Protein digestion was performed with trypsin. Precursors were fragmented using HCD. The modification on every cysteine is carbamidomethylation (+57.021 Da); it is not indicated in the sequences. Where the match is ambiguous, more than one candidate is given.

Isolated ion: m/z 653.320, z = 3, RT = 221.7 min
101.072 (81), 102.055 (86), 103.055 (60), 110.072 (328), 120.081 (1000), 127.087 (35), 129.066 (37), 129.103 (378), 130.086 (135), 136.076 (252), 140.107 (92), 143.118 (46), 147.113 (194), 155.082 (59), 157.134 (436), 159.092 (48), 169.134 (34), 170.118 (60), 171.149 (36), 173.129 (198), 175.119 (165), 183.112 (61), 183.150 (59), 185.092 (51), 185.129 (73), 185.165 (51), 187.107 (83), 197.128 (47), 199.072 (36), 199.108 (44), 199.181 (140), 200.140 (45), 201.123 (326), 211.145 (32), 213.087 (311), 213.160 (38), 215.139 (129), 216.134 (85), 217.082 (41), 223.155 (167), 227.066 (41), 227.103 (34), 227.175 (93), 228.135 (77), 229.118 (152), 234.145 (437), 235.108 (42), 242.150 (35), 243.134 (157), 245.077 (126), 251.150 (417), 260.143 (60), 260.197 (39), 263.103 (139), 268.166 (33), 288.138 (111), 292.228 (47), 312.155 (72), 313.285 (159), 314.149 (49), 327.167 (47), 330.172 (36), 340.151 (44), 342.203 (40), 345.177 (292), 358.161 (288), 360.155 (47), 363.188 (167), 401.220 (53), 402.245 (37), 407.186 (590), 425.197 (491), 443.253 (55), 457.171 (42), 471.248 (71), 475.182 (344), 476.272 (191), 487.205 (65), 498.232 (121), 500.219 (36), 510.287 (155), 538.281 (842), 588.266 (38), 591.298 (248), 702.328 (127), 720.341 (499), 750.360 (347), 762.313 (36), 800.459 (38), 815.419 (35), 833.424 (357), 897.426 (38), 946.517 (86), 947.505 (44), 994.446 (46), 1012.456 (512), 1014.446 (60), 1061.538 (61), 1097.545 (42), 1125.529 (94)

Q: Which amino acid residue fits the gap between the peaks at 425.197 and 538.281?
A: The peaks are 113.084 apart, matching leucine or isoleucine (L/I) with residue mass 113.084.

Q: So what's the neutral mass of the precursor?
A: 1956.938 Da, found by subtracting 1.00728 from the m/z and multiplying the difference by 3.

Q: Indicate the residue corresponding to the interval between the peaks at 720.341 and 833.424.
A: It works out to 113.083, which fits leucine or isoleucine (L/I) (residue mass 113.084).

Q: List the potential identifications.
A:
* [Carbamyl]-HLMLPDFDLLEDIESK | 90%

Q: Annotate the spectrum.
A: E immonium at 102.055 | H immonium at 110.072 | F immonium at 120.081 | y1-H2O at 129.103 | y1-NH3 at 130.086 | y1 at 147.113 | int(LP-CO) at 183.150 | int(PD-CO) at 185.092 | int(ES-H2O) at 199.072 | int(LL-CO) at 199.181 | int(DL-CO) at 201.123 | int(LP) at 211.145 | int(PD) at 213.087 | int(LE-CO) at 215.139 | y2-H2O at 216.134 | int(ES) at 217.082 | int(ED-H2O) at 227.066 | int(LL) at 227.175 | int(DL) at 229.118 | y2 at 234.145 | int(DF-CO) at 235.108 | int(LE) at 243.134 | int(ED) at 245.077 | int(DF) at 263.103 | int(LED-H2O) at 340.151 | int(DLL) at 342.203 | y3-H2O at 345.177 | int(LED) at 358.161 | int(PDF) at 360.155 | y3 at 363.188 | b3-H2O at 407.186 | b3 at 425.197 | int(DLLE) at 471.248 | int(PDFD) at 475.182 | y4 at 476.272 | int(EDIE) at 487.205 | a4 at 510.287 | b4 at 538.281 | int(PDFDL) at 588.266 | y5 at 591.298 | y6-H2O at 702.328 | y6 at 720.341 | b6 at 750.360 | y7-H2O at 815.419 | y7 at 833.424 | b7 at 897.426 | y8 at 946.517 | b8-H2O at 994.446 | b8 at 1012.456 | y9 at 1061.538

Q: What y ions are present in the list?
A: y1, y2, y3, y4, y5, y6, y7, y8 and y9.

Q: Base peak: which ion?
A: Identity of m/z 120.081: F immonium - the immonium ion of phenylalanine.